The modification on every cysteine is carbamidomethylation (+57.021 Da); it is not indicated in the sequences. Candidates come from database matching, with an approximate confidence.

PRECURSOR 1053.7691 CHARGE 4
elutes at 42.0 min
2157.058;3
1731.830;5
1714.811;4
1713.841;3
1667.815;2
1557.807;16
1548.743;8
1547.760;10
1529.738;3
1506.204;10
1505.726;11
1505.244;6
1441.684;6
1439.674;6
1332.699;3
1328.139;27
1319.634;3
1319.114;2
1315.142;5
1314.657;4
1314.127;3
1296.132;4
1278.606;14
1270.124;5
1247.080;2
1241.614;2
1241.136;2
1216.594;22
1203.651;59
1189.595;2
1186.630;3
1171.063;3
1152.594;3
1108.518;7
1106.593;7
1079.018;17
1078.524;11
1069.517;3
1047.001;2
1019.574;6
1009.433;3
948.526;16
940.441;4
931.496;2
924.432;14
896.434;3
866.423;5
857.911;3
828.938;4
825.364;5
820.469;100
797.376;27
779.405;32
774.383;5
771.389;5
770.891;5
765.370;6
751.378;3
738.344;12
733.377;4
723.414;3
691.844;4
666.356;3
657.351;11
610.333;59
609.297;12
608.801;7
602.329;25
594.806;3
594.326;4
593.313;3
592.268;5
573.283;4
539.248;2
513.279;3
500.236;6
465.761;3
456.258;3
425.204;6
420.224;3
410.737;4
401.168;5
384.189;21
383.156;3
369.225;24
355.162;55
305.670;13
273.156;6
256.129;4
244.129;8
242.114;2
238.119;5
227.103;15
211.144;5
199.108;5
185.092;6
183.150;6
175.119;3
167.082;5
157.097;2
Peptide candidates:
1. LVHHYM[Oxidation]PPPGAPSFPSPPTEPSSEVPEQPSAQPLPGSPPR (99%)
PTMs: oxidation on M6
Elemental formula: C190H283N49O58S
Calculated mass: 4211.0422 Da
Precursor mass error: +1.2 ppm
Backbone bonds with an ion: 20 of 39
Protein match: Suppressor of cytokine signaling 3 (SOCS3, O14543)
Location: 123-162
Taxon: Homo sapiens
Measured neutral mass: 4211.047 Da
Order not fixed by the main ion series: L1-M6, P7-G10, P12-F14, P15-S16, P17-E20, P21-E24, P26-E27
Ion assignments:
| m/z | ion |
|---|---|
| 157.097 | int PS-28 |
| 167.082 | int PS-18 |
| 175.119 | y(1) |
| 183.150 | int PL-28 |
| 185.092 | int PS |
| 199.108 | int PT |
| 211.144 | int PL |
| 227.103 | int EP |
| 238.119 | int APS-18 |
| 242.114 | int PGS |
| 256.129 | int APS |
| 305.670 | y(6)^2 |
| 355.162 | int PEQ |
| 369.225 | y(3) |
| 384.189 | int QPSA |
| 401.168 | int EPSS |
| 410.737 | y(8)^2 |
| 420.224 | int PPPGA |
| 425.204 | int PPTE |
| 456.258 | y(4) |
| 465.761 | y(9)-18^2 |
| 500.236 | int PSSEV |
| 513.279 | y(5) |
| 539.248 | int PEQPS |
| 573.283 | b(10)^2 |
| 593.313 | y(6)-17 |
| 594.326 | int PSAQPL |
| 602.329 | y(12)^2 |
| 608.801 | b(11)^2 |
| 610.333 | y(6) |
| 657.351 | y(13)-18^2 |
| 666.356 | y(13)^2 |
| 691.844 | b(13)-18^2 |
| 723.414 | y(7) |
| 733.377 | b(6)-64 |
| 765.370 | b(14)-18^2 |
| 770.891 | y(15)-17^2 |
| 771.389 | y(15)-17^2 isotope |
| 774.383 | b(14)^2 |
| 779.405 | y(15)^2 |
| 797.376 | b(6) |
| 820.469 | y(8) |
| 828.938 | y(16)^2 |
| 866.423 | b(16)^2 |
| 931.496 | y(9)-17 |
| 948.526 | y(9) |
| 1019.574 | y(10) |
| 1069.517 | b(20)-18^2 |
| 1078.524 | b(20)^2 |
| 1079.018 | b(20)^2 isotope |
| 1106.593 | y(11) |
| 1152.594 | b(11)-64 |
| 1186.630 | y(12)-17 |
| 1203.651 | y(12) |
| 1216.594 | b(11) |
| 1241.136 | y(24)^2 |
| 1278.606 | b(24)^2 |
| 1319.114 | b(25)-18^2 |
| 1328.139 | b(25)^2 |
| 1441.684 | y(28)-17^2 |
| 1529.738 | b(14)-18 |
| 1547.760 | b(14) |
| 1557.807 | y(15) |
| 1713.841 | b(16)-18 |
| 1731.830 | b(16) |

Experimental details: Species of origin: Homo sapiens. Proteolytic enzyme: trypsin. MS/MS fragmentation: HCD.